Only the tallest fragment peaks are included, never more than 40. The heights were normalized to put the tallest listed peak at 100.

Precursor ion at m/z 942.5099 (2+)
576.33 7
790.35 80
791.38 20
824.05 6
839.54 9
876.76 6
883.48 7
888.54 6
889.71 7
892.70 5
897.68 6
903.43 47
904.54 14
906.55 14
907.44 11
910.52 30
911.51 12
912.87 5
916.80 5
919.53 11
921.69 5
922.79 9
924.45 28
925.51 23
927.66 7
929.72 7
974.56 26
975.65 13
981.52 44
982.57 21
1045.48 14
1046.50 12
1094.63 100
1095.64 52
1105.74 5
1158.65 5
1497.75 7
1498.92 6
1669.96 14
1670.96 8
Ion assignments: 790.35 = y8, 791.38 = y8 13C, 839.54 = b8, 903.43 = y9, 904.54 = y9 13C, 910.52 = b9, 911.51 = b9 13C, 974.56 = y10, 975.65 = y10 13C, 981.52 = b10, 982.57 = b10 13C, 1045.48 = y11, 1046.50 = y11 13C, 1094.63 = b11, 1095.64 = b11 13C, 1158.65 = y12, 1497.75 = b15, 1498.92 = b15 13C, 1669.96 = b17, 1670.96 = b17 13C
Top hit: GILVEDVLAAIGQFAGDPV
Probability correct: 90%
Modified residues: none; Elemental formula: C86H138N20O27; Theoretical neutral mass: 1883.0040 Da; Mass error: +0.6 ppm; Matched intensity: 75%; Backbone bonds with an ion: 7 of 18; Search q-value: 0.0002; Measured neutral mass: 1883.005 Da; Order not shown by the fragments: G1-V7, G12-A15, G16-D17, P18-V19

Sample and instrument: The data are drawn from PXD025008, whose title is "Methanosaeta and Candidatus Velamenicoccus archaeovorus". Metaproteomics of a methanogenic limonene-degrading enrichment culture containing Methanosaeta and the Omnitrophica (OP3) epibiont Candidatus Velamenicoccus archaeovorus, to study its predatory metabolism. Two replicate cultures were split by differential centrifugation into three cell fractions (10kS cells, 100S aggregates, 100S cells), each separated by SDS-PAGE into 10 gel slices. Differential ultracentrifugation (10 000 S and 100 S), protein extraction, SDS-PAGE with 10 slices per lane, in-gel trypsin digestion, C18 ZipTip cleanup, Easy-nLC II nano-HPLC with LTQ Orbitrap Velos MS/MS. Sample details: run type: fraction series; organism: Methanosaeta and Candidatus Velamenicoccus archaeovorus (enrichment culture); material: cells; medium: methanogenic medium with limonene as carbon source; extract: 10 000 S pellet (10kS cells); fraction: gel slice 01. enzyme=trypsin. Note that the data were acquired on LTQ Orbitrap Velos with CID fragmentation. Low-resolution MS/MS; allow 0.5 m/z on fragment masses.